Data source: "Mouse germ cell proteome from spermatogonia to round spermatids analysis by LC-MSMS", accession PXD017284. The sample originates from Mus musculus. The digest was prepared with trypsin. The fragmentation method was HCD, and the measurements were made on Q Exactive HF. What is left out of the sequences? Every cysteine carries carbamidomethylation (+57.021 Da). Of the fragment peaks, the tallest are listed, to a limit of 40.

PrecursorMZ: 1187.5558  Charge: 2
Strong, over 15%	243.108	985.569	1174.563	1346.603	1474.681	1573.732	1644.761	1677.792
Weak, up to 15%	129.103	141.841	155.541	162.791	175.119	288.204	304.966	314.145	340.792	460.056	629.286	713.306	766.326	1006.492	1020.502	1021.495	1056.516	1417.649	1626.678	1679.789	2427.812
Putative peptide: GTISENQAVGAGDPASELRDQAST - good
PTMs: none
Formula: C95H156N30O41
Mass error: -3.1 ppm
Explained intensity: 65%
Bond coverage: 7 of 23
Species: Mus musculus
Residues the ladder does not order: G1-Q7, G12-D13, P14-A15, S16-T24
Marked peaks:
  1006.492 y9
  1174.563 y11
  1346.603 y13
  1417.649 y14
  1474.681 y15
  1573.732 y16
  1644.761 y17
  713.306 b7-17
  1679.789 b18-18
  243.108 internal NQ
  314.145 internal NQA